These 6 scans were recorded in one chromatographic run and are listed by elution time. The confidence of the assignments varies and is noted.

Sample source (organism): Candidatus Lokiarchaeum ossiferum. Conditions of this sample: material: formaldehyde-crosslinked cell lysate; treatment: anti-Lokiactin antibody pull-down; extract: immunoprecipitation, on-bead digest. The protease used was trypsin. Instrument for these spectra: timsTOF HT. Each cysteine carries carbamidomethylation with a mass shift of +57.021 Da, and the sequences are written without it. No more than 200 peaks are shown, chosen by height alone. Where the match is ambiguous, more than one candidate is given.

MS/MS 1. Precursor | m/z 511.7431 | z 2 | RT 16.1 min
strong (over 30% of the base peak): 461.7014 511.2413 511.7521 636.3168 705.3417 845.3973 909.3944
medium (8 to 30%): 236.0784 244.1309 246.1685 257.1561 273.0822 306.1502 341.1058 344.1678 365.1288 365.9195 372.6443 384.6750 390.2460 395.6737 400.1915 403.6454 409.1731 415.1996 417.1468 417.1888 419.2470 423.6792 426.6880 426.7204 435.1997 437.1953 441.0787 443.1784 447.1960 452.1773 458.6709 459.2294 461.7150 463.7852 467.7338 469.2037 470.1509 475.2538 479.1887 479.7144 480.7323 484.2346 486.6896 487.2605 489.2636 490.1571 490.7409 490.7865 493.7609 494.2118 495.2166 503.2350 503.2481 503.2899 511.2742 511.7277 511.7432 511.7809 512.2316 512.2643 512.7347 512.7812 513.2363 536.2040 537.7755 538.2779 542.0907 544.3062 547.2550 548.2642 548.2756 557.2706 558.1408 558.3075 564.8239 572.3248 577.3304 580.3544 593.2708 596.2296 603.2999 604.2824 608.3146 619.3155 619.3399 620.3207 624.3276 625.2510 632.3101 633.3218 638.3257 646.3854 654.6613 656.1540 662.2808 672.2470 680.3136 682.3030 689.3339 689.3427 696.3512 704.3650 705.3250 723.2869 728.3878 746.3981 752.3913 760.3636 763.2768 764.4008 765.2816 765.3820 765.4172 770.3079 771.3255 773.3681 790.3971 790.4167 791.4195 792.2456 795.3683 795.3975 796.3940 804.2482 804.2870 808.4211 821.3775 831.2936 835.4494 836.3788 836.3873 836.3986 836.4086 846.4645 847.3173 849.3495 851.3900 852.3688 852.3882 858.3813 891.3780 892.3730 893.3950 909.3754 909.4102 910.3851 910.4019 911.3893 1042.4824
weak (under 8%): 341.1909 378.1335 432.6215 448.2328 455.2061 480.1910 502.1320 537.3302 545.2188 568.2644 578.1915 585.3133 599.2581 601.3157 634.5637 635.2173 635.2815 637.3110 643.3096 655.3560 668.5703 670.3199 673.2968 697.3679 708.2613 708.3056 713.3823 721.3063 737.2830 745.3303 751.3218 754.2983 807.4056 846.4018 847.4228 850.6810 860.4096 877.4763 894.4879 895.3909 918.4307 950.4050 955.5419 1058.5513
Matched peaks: [(475.2538, "y4"), (604.2824, "y5 +E"), (705.3417, "y6 +T"), (852.3688, "y7 +M[Oxidation]"), (426.6880, "y7²⁺"), (909.3944, "y8 +G"), (455.2061, "y8²⁺"), (662.2808, "b6"), (344.1678, "y6-H2O²⁺"), (845.3973, "y8-CH4SO"), (891.3780, "y8-H2O"), (892.3730, "y8-NH3"), (503.2350, "parent-NH3²⁺"), (511.7432, "parent²⁺"), (846.4018, "y8-CH4SO+i"), (910.4019, "y8+i")]
Proposed sequence: LGM[Oxidation]TENDVK, firm, 98%

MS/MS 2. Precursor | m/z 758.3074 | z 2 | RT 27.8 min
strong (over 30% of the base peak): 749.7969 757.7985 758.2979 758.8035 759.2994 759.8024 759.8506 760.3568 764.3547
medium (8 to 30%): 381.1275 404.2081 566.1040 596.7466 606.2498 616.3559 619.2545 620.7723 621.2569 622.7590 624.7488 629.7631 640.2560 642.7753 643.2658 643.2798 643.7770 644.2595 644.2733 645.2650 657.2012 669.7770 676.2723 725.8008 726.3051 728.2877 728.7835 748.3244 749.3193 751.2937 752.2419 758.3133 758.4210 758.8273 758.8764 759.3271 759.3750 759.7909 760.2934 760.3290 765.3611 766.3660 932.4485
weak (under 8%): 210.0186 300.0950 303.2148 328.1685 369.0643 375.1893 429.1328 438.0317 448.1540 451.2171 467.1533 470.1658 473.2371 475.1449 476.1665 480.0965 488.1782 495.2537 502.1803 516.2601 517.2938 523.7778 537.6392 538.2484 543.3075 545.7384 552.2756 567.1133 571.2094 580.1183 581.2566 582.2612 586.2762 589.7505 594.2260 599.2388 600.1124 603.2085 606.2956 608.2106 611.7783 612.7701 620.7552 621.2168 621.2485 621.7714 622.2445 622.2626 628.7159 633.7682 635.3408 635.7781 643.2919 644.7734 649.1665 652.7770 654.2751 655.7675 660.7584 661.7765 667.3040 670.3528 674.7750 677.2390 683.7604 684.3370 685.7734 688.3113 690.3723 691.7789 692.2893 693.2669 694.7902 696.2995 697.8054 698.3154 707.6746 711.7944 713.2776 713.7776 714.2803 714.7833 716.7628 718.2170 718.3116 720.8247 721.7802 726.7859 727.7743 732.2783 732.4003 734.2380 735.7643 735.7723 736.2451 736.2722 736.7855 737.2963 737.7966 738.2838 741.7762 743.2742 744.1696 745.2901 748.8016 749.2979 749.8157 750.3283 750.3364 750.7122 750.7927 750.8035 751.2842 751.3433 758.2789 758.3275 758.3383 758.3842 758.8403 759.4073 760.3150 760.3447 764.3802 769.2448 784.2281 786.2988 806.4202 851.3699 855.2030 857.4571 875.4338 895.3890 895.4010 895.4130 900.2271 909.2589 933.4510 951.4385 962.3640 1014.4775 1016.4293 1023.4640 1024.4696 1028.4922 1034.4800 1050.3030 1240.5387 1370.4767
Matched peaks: [(495.2537, "y4"), (552.2756, "y5 +G"), (667.3040, "y6 +D"), (764.3547, "y7 +P"), (619.2545, "y11-H2O²⁺"), (734.2380, "b6-H2O"), (726.3051, "parent-CH4SO²⁺"), (749.7969, "parent-NH3²⁺"), (758.3133, "parent²⁺"), (765.3611, "y7+i"), (766.3660, "y7+2i")]
Proposed sequence: EMSEQM[Oxidation]PDGSNFK, speculative, 30%; alternatively EM[Oxidation]SEQMPDGSNFK, speculative, 25%

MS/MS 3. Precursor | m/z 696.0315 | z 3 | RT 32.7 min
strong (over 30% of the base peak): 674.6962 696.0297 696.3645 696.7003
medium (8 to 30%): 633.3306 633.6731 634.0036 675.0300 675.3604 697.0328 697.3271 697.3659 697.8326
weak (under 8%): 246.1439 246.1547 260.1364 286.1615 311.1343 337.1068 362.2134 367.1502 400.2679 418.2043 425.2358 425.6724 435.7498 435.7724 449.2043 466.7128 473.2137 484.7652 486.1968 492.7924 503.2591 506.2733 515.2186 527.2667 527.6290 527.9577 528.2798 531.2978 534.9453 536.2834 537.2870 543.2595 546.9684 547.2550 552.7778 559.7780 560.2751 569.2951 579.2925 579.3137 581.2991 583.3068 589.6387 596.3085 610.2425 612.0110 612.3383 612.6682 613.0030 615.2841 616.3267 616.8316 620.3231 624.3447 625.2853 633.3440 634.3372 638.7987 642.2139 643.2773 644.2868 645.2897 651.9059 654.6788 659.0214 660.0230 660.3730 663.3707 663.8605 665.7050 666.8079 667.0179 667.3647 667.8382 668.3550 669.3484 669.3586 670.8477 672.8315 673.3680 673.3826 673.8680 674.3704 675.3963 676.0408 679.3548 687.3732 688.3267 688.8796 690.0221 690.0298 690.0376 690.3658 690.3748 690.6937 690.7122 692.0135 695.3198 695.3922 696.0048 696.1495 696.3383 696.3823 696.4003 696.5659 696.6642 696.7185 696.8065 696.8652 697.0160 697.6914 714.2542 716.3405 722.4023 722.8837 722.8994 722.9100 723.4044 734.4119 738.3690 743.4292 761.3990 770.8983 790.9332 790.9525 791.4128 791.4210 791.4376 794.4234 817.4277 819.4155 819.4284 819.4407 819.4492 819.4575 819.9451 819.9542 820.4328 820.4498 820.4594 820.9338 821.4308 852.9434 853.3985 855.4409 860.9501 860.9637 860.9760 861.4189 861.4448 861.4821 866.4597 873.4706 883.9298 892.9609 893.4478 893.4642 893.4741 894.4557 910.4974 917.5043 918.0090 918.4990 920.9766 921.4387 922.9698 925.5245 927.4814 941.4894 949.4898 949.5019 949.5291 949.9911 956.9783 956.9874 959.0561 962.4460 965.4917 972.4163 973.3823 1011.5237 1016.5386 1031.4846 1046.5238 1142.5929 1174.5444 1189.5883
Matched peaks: [(246.1547, "y2 +AR"), (531.2978, "y4 +RE"), (559.7780, "y11²⁺"), (616.3267, "y12²⁺ +I"), (722.4023, "y14²⁺ +VL"), (790.9332, "y15²⁺ +H"), (819.4492, "y16²⁺ +G"), (892.9609, "y17²⁺ +M[Oxidation]"), (949.5019, "y18²⁺ +L"), (633.3306, "y18³⁺"), (667.0179, "y19³⁺ +T"), (449.2043, "b4"), (643.2773, "b6 +GH"), (855.4409, "b8 +VL"), (484.7652, "b9²⁺ +I"), (920.9766, "b18²⁺"), (716.3405, "y6-NH3"), (663.8605, "y13-H2O²⁺"), (860.9637, "y17-CH4SO²⁺"), (917.5043, "y18-CH4SO²⁺"), (579.2925, "b6-CH4SO"), (625.2853, "b6-H2O"), (791.4376, "b8-CH4SO"), (583.3068, "b12-H2O²⁺"), (668.3550, "b14-H2O²⁺"), (674.6962, "parent-CH4SO³⁺"), (690.0221, "parent-H2O³⁺"), (696.0297, "parent³⁺"), (560.2751, "y11²⁺+i"), (675.0300, "parent-CH4SO³⁺+i"), (675.3604, "parent-CH4SO³⁺+2i"), (696.3645, "parent³⁺+i"), (722.8994, "y14²⁺+i"), (722.9100, "y14²⁺+i"), (723.4044, "y14²⁺+2i"), (819.9451, "y16²⁺+i"), (819.9542, "y16²⁺+i"), (820.4498, "y16²⁺+2i"), (820.4594, "y16²⁺+2i"), (893.4642, "y17²⁺+i"), (918.0090, "y18-CH4SO²⁺+i")]
Proposed sequence: STLM[Oxidation]GHVLIASGAVSDREAR, good, 90%

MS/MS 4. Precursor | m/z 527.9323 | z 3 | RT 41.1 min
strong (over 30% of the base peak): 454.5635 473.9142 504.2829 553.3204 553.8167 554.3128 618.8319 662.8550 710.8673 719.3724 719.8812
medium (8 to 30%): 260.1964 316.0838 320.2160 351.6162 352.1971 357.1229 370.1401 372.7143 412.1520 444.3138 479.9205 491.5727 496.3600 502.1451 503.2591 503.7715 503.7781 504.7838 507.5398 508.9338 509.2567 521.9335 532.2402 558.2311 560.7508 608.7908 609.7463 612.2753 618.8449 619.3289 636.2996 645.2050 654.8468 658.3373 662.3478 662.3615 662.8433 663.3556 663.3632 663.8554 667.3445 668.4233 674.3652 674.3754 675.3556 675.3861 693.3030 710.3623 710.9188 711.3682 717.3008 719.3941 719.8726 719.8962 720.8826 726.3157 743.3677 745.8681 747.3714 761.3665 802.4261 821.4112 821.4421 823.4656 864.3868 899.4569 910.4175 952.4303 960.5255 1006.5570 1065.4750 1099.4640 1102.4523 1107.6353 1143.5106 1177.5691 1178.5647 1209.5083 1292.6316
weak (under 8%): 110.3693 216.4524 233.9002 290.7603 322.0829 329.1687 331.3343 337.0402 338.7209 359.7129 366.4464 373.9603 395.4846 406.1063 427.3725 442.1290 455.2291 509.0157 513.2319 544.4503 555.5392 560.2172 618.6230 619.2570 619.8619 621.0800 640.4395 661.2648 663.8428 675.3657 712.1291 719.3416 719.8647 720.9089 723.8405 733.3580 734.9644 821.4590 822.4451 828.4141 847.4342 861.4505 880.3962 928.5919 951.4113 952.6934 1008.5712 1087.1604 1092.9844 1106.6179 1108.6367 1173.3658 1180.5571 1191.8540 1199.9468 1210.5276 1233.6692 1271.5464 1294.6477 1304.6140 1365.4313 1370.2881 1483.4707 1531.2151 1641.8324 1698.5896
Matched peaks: [(260.1964, "y2 +IK"), (444.3138, "y4 +AI"), (674.3754, "y6 +DD"), (821.4421, "y7 +F"), (1006.5570, "y9 +GK"), (503.7781, "y9²⁺"), (553.3204, "y10²⁺ +V"), (618.8319, "y11²⁺ +M"), (662.3478, "y12²⁺ +S"), (719.3724, "y13²⁺ +N"), (479.9205, "y13³⁺"), (761.3665, "b8"), (1209.5083, "b12"), (710.3623, "y13-H2O²⁺"), (710.8673, "y13-NH3²⁺"), (558.2311, "b6-H2O"), (560.7508, "b11-H2O²⁺"), (1304.6140, "b13-H2O"), (521.9335, "parent-H2O³⁺"), (553.8167, "y10²⁺+i"), (619.3289, "y11²⁺+i"), (662.8433, "y12²⁺+i"), (662.8550, "y12²⁺+i"), (663.3556, "y12²⁺+2i"), (663.8554, "y12²⁺+3i"), (711.3682, "y13-NH3²⁺+i"), (719.8726, "y13²⁺+i"), (822.4451, "y7+i")]
Proposed sequence: GSNSMVGKFDDAIIK, firm, 99%

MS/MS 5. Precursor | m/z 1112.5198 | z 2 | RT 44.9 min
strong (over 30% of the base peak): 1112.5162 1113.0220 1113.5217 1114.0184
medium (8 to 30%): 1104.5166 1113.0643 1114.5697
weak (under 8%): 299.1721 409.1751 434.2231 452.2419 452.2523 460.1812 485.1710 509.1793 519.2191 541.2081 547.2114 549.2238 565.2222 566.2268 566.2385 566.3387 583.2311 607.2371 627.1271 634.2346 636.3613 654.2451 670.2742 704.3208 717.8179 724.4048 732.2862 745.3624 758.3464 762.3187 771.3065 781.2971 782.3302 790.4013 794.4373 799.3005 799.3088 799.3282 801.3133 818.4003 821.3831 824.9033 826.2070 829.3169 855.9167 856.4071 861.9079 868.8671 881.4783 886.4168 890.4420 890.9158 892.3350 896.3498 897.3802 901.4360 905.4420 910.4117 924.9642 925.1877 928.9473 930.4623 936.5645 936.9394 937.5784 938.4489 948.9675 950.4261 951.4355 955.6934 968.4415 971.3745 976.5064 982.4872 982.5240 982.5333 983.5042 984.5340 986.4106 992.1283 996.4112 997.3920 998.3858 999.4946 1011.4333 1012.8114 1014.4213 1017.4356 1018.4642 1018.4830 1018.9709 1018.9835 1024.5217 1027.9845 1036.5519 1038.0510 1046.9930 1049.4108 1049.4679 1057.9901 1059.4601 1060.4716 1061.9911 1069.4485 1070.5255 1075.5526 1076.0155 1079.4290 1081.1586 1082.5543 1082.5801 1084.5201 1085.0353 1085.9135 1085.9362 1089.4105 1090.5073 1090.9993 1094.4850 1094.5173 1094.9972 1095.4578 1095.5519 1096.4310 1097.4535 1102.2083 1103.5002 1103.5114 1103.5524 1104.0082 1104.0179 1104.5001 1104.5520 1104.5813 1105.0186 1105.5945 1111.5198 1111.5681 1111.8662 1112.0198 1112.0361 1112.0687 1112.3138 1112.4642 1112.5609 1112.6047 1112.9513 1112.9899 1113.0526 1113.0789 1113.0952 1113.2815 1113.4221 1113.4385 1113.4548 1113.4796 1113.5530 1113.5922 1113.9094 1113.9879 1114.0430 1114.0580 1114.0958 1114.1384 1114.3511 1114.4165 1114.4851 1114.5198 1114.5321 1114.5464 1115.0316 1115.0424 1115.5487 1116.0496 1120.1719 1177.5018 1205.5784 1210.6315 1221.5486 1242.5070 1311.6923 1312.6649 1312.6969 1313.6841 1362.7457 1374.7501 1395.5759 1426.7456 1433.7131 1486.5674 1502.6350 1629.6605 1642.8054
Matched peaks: [(452.2523, "y4"), (636.3613, "y6 +AL"), (794.4373, "y8 +AS"), (881.4783, "y9 +S"), (982.5240, "y10 +T"), (1210.6315, "y12 +VE"), (1311.6923, "y13 +T"), (936.9394, "y19²⁺"), (1018.4830, "y20²⁺ +Y"), (1061.9911, "y21²⁺ +S"), (409.1751, "b4"), (583.2311, "b6 +SS"), (670.2742, "b7 +S"), (799.3088, "b8 +E"), (1242.5070, "b12"), (1094.5173, "y11-NH3"), (855.9167, "y17-H2O²⁺"), (856.4071, "y17-NH3²⁺"), (565.2222, "b6-H2O"), (781.2971, "b8-H2O"), (997.3920, "b10-NH3"), (1095.4578, "b11-H2O"), (1096.4310, "b11-NH3"), (1103.5114, "parent-H2O²⁺"), (1112.5162, "parent²⁺"), (1018.9835, "y20²⁺+i"), (1104.0082, "parent-H2O²⁺+i"), (1104.0179, "parent-H2O²⁺+i"), (1104.5001, "parent-H2O²⁺+2i"), (1312.6969, "y13+i")]
Proposed sequence: TSYGSSSENTVETSASALTGFK, firm, 99%

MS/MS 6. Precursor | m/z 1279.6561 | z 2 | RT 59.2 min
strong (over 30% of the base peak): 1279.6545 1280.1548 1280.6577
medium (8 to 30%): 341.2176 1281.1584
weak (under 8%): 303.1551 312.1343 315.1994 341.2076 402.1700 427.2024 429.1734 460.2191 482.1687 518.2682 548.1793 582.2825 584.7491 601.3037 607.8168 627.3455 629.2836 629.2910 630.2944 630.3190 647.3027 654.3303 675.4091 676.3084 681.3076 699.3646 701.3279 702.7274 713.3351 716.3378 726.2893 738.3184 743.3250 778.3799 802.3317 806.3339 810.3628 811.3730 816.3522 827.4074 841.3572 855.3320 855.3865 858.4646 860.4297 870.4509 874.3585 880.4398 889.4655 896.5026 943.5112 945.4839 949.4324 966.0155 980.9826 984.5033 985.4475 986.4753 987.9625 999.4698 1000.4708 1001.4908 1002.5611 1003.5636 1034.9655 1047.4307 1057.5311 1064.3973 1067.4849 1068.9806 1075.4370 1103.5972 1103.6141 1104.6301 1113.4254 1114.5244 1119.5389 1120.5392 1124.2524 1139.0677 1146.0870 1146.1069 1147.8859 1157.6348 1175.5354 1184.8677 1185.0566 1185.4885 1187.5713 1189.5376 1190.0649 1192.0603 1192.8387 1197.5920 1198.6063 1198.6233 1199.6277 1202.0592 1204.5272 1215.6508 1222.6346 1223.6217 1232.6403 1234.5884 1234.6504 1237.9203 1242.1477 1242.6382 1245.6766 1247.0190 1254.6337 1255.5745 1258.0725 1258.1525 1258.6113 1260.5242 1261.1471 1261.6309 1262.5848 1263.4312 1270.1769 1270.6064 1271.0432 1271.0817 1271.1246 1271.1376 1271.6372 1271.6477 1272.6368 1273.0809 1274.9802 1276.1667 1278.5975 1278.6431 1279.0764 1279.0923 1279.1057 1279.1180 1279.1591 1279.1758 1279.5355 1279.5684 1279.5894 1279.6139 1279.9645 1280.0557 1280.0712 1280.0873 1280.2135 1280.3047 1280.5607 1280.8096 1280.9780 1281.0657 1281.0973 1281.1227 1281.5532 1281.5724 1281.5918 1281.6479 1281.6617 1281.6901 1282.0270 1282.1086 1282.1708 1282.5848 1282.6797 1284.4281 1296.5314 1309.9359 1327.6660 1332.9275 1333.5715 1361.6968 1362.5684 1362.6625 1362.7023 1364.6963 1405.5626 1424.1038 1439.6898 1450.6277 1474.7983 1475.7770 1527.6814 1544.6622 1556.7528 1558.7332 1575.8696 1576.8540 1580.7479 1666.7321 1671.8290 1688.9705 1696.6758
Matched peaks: [(341.2176, "y3 +PPK"), (889.4655, "y8"), (1002.5611, "y9 +I"), (1103.6141, "y10 +T"), (1232.6403, "y11 +E"), (1361.6968, "y12 +E"), (1474.7983, "y13 +I"), (1222.6346, "y23²⁺"), (629.2910, "b7"), (743.3250, "b8 +N"), (985.4475, "b10 +EL"), (1197.5920, "b12 +VI"), (1556.7528, "b15 +EET"), (312.1343, "b4-H2O"), (855.3320, "b9-NH3"), (1067.4849, "b11-NH3"), (1271.1376, "parent-NH3²⁺"), (1279.6545, "parent²⁺"), (1003.5636, "y9+i"), (1271.6372, "parent-NH3²⁺+i"), (1271.6477, "parent-NH3²⁺+i"), (1362.7023, "y12+i")]
Proposed sequence: NTGGADLNELVIEETIQSGYIPPK, good, 90%